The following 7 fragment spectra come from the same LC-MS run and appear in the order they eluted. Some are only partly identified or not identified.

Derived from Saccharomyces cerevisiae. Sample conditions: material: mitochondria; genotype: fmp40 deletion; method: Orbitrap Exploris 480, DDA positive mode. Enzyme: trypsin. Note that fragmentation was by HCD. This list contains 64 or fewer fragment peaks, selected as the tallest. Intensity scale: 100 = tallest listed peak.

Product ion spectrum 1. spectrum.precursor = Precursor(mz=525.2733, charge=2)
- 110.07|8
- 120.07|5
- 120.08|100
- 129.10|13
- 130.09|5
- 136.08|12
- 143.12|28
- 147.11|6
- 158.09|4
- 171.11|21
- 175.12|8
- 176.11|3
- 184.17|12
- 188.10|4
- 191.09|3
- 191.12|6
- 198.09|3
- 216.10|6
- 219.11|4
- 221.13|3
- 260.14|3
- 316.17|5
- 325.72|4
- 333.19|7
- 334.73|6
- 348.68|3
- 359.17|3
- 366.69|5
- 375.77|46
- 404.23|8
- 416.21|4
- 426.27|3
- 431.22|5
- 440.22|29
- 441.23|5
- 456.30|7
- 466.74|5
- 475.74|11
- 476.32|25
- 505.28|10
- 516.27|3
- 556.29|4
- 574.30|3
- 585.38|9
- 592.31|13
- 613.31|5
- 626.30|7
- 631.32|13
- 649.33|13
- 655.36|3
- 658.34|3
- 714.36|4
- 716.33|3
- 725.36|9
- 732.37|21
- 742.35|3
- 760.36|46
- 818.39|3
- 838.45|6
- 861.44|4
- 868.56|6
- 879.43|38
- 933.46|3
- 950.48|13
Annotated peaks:
ion	m/z
y1	175.12
y3	333.19
y4	404.23
y5	505.28
y6	592.31
y7	649.33
y8	732.37
y8^2	366.69
y9	879.43
y9^2	440.22
y10	950.48
y10^2	475.74
b2	171.11
y1-NH3	158.09
y3-NH3	316.17
y6-H2O	574.30
y7-H2O	631.32
y8-H2O	714.36
y9-H2O	861.44
y9-H2O^2	431.22
y10-NH3	933.46
y10-H2O^2	466.74
a2	143.12
prec-H2O^2	516.27
internal AF-CO	191.12
internal AF	219.11
imm(F)	120.08
Putative peptide: VAFT[Dehydrated]GSTATGR
Chance of being right: 80%
Other contenders: VAFTGS[Dehydrated]TATGR, probability 5%
Localization is not certain.
Protein match: Potassium-activated aldehyde dehydrogenase, mitochondrial (ALD4, P46367)

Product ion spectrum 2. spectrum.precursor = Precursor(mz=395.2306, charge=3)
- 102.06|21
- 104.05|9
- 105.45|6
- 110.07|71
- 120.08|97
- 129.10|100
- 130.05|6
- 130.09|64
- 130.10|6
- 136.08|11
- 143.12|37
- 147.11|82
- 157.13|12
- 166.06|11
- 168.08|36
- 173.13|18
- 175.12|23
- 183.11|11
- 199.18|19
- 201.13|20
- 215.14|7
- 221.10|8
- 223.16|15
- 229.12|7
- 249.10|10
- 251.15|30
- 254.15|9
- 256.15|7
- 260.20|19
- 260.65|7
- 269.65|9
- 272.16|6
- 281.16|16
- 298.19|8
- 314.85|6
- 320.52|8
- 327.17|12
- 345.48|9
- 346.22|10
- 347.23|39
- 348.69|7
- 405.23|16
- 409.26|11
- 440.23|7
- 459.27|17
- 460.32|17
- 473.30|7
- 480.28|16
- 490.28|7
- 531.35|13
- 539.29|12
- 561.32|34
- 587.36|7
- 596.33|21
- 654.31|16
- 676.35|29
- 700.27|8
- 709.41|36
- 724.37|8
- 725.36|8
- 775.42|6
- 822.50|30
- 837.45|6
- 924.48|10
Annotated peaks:
ion	m/z
y1	147.11
y2	260.20
y3	347.23
y4	460.32
y5	531.35
b6^2	327.17
b7	724.37
b8	837.45
b9	924.48
y1-H2O	129.10
y1-NH3	130.09
b2-H2O	168.08
b3-H2O	281.16
b4-H2O	409.26
b5-NH3	539.29
b5-H2O^2	269.65
internal ALS-H2O	254.15
internal ALS	272.16
imm(E)	102.06
Putative peptide: QGIKED[Dehydrated]ALSLK
Chance of being right: 50%
Other contenders: QGIKE[Dehydrated]DALSLK, probability 15%
Localization is not certain.

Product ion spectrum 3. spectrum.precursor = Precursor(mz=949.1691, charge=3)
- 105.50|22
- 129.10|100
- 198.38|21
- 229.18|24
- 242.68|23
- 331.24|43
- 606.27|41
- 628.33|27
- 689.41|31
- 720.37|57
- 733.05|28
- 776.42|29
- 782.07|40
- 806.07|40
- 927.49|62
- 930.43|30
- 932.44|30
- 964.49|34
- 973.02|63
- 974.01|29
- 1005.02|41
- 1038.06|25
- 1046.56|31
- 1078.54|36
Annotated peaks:
ion	m/z
y3	331.24
y20^2	1005.02
y21^2	1078.54
b6	689.41
b11^2	628.33
y1-H2O	129.10
y20-CH4SO^2	973.02
y21-CH4SO^2	1046.56
prec-CH4SO^3	927.49
Putative peptide: KINFSVFPGHQGGPHNHTIGAM[Oxidation]AVALK picked at isotope +1
Chance of being right: 60%

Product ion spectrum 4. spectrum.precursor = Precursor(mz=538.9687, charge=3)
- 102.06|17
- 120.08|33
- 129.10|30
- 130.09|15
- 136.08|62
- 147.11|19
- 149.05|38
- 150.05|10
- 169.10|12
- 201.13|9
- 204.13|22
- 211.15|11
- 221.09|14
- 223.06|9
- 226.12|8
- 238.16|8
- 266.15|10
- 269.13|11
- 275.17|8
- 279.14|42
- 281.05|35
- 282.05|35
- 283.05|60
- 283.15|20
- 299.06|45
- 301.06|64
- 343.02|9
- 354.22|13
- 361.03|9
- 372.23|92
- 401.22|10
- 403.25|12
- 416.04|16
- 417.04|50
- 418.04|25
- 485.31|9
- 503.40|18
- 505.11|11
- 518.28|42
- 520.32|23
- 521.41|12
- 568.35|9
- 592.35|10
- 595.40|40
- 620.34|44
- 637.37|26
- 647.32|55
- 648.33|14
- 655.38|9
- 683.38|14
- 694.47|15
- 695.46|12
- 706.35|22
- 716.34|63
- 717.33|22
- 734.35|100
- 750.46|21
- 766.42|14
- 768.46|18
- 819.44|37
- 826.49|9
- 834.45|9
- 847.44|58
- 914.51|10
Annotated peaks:
ion	m/z
y1	147.11
y2	204.13
y3	275.17
y4	372.23
y5	485.31
y6	568.35
y7	655.38
y8	768.46
b3	403.25
b4	518.28
b5	647.32
b6	734.35
b7	847.44
y1-H2O	129.10
y1-NH3	130.09
y4-H2O	354.22
y7-H2O	637.37
y8-H2O	750.46
b6-H2O	716.34
a6	706.35
a7	819.44
internal PAG	226.12
imm(E)	102.06
imm(F)	120.08
Putative peptide: RFVDESLLST[Dehydrated]LPAGK
Chance of being right: 80%
Other contenders: RFVDESLLS[Dehydrated]TLPAGK, probability 10%
Localization is not certain.
Protein match: Cytochrome b-c1 complex subunit 2, mitochondrial (QCR2, P07257)

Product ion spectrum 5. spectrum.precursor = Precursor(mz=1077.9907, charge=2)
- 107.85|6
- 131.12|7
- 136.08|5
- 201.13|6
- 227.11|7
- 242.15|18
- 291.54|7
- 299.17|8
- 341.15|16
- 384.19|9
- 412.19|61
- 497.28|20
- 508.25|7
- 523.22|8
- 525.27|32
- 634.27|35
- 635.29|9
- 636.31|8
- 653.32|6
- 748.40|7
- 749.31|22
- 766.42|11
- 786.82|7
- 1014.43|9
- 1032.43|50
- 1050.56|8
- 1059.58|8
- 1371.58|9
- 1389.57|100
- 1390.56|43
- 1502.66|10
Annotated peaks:
ion	m/z
y6	634.27
y7	749.31
y9	1032.43
y12	1389.57
y13	1502.66
b2	242.15
b6	653.32
b7	766.42
y9-H2O	1014.43
y12-H2O	1371.58
b6-NH3	636.31
b7-H2O	748.40
internal PE	227.11
internal NAI	299.17
internal PEN	341.15
internal PENA	412.19
internal PENAI	525.27
Putative peptide: LQPENAIPMEPWN[Deamidated]GEADDK
Chance of being right: 90%
Precursor error: +4.3 ppm | Protein match: Mitochondrial import inner membrane translocase subunit TIM50 (TIM50, Q02776)

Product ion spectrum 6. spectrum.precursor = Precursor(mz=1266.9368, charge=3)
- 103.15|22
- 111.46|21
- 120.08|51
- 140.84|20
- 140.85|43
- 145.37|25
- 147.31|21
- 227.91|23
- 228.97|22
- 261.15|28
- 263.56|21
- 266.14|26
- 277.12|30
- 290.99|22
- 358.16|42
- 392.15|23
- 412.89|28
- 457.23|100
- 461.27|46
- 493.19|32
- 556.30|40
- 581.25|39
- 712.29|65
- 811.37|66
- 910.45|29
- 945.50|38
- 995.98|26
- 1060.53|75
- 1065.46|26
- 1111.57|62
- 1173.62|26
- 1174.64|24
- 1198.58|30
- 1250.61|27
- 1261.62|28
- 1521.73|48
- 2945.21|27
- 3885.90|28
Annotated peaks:
ion	m/z
y2	261.15
y4	461.27
y8	945.50
y9	1060.53
y10	1173.62
y14	1521.73
b2	277.12
b3	392.15
b4	493.19
imm(F)	120.08
Putative peptide: FEDTLNNSLLSDDDKDAVDGISSSSLN[Deamidated]NQIESLNK
Chance of being right: 85%
Precursor error: +7.4 ppm | Protein match: MICOS complex subunit MIC19 (MIC19, P43594)

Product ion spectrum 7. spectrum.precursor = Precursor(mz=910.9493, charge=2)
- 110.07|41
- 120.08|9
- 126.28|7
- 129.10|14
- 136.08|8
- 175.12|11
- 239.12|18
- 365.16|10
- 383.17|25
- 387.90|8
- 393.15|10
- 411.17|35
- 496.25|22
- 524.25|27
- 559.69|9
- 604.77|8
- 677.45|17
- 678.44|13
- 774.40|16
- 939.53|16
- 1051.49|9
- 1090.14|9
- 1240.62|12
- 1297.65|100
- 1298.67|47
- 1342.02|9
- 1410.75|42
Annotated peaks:
ion	m/z
y1	175.12
y5	677.45
y7	939.53
y10	1240.62
y11	1297.65
y12	1410.75
y13^2	774.40
b4	411.17
b5	524.25
b4-H2O	393.15
a5	496.25
internal TH	239.12
imm(H)	110.07
imm(F)	120.08
imm(Y)	136.08
Putative peptide: GDTHLGGEDFDIYLLR
Chance of being right: 90%
Precursor error: +5.5 ppm | Protein match: Import motor subunit, mitochondrial (SSC1, P0CS90)